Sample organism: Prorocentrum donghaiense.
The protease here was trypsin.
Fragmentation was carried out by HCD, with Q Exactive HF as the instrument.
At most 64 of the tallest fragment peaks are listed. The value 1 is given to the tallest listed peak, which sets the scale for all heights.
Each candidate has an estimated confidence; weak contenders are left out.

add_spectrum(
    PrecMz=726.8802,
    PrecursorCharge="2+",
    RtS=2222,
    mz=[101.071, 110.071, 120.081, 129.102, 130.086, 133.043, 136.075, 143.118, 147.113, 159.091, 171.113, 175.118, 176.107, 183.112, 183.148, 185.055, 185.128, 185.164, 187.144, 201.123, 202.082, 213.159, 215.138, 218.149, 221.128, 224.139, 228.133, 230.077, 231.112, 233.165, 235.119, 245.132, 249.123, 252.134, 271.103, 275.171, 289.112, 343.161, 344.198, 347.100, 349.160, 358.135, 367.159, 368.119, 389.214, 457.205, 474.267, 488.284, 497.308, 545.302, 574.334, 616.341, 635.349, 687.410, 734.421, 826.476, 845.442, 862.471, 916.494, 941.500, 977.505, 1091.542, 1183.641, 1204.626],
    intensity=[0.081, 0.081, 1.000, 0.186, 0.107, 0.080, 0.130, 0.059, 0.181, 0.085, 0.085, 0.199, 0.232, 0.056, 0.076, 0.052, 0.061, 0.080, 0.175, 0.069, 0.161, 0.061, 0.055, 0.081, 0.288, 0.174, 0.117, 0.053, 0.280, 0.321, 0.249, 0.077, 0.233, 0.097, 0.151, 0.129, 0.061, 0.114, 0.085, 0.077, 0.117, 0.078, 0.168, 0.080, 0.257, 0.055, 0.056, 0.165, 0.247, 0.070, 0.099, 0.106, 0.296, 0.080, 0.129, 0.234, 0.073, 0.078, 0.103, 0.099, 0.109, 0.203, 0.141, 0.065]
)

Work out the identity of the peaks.
y1: 147.113
y2: 218.149
y3: 275.171
y4: 389.214
y5: 488.284
y6: 635.349
y7: 734.421
y8: 862.471
y9: 977.505
y10: 1091.542
y11: 1204.626
b2: 249.123
y1-H2O: 129.102
y1-NH3: 130.086
y2-NH3: 201.123
y8-NH3: 845.442
b2-H2O: 231.112
b3-H2O: 344.198
a2: 221.128
internal TI-CO: 187.144
internal ND-CO: 202.082
internal TI: 215.138
internal IN: 228.133
internal ND: 230.077
internal IND: 343.161
internal NDQ: 358.135
internal NDQV: 457.205
internal QVFV: 474.267
imm(Q): 101.071
imm(F): 120.081

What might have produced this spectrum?
FTINDQVFVNGAK
Reliability: high, 99%

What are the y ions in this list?
y1, y2, y3, y4, y5, y6, y7, y8, y9, y10 and y11.